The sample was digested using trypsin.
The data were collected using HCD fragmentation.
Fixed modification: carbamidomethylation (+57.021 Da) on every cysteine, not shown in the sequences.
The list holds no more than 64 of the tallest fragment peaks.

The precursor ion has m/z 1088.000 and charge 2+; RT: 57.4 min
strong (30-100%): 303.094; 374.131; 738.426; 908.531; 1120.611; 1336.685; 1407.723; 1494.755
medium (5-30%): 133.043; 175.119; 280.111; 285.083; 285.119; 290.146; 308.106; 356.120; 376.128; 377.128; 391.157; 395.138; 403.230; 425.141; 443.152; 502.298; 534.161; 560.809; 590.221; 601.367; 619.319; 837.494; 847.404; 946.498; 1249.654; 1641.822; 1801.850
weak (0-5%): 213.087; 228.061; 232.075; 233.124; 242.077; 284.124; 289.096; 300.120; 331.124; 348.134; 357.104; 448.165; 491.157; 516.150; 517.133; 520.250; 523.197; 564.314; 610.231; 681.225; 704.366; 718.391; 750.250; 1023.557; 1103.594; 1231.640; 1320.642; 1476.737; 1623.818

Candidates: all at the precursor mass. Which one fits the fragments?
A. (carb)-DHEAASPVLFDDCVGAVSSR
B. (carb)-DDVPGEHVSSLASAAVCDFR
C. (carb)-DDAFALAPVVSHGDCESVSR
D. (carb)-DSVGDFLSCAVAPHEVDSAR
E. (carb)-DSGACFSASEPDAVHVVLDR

Option E: (carb)-DSGACFSASEPDAVHVVLDR. Matching b and y ions: 2 for A, 1 for B, 1 for C, 1 for D and 22 for E.

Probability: 0.90
Fragment matches: y1 +R (175.119) | y2 +D (290.146) | y3 +L (403.230) | y4 +V (502.298) | y5 +V (601.367) | y6 +H (738.426) | y7 +V (837.494) | y8 +A (908.531) | y9 +D (1023.557) | y10 +P (1120.611) | y10^2 (560.809) | y11 +E (1249.654) | y12 +S (1336.685) | y13 +A (1407.723) | y13^2 (704.366) | y14 +S (1494.755) | y15 +F (1641.822) | y16 +C (1801.850) | b3 +(carb)-DSG (303.094) | b4 +A (374.131) | b5 +C (534.161) | b6 +F (681.225) | y10-NH3 (1103.594) | y11-H2O (1231.640) | y14-H2O (1476.737) | y15-H2O (1623.818) | b2-H2O (228.061) | b3-H2O (285.083) | b4-H2O (356.120) | b5-H2O (516.150) | b7-H2O (750.250) | internal PD (213.087) | internal AC (232.075) | internal CF-CO (280.111) | internal PDA (284.124) | internal GAC (289.096) | internal CF (308.106) | internal SGAC (376.128) | internal CFS-H2O (377.128) | internal CFS (395.138) | internal PDAVH (520.250) | internal PDAVHV (619.319) | immonium C(cam) (133.043)